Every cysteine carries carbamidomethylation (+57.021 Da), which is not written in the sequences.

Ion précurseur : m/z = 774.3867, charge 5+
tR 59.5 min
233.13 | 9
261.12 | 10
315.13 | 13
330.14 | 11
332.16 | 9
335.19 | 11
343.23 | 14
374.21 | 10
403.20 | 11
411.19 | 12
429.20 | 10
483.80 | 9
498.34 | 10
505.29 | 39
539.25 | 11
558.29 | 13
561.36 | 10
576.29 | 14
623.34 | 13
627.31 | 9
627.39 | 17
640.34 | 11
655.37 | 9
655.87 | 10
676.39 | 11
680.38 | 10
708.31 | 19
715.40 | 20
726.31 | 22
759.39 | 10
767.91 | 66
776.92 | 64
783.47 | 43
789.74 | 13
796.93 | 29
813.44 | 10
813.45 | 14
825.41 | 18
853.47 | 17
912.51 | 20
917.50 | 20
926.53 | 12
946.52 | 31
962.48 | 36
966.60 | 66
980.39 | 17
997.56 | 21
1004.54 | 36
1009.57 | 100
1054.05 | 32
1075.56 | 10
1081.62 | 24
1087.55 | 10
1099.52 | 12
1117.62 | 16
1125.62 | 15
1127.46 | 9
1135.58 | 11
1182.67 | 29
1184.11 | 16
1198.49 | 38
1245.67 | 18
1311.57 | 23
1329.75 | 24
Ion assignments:
315.13,internal EGGA
332.16,b3+
374.21,internal PYL
403.20,b4+
623.34,y12++
640.34,y6+
715.40,y14++
789.74,y23+++
796.93,y15++
825.41,y8+
853.47,y16++
917.50,y18++
962.48,y9+
1054.05,y21++
1075.56,y10+
1135.58,y22++
1184.11,y23++
1245.67,y12+
Proposed sequence: SLMAPYLPQGGAGGGGSPYSEGGALYALGLIHANHGEGIK, probability 0.90
Mods: none
Elemental formula: C172H263N47O53S
Calculated mass: 3866.9050 Da
Matched intensity: 24%
Neutral mass: 3866.897 Da
Order not shown by the fragments: S1-M3, P5-S17, S20-G22, G23-A24, A27-L28, G29-L30, A33-N34, H35-K40

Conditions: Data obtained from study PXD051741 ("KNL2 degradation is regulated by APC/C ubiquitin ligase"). The sample originates from Arabidopsis thaliana. The protease here was trypsin. Recorded on maXis.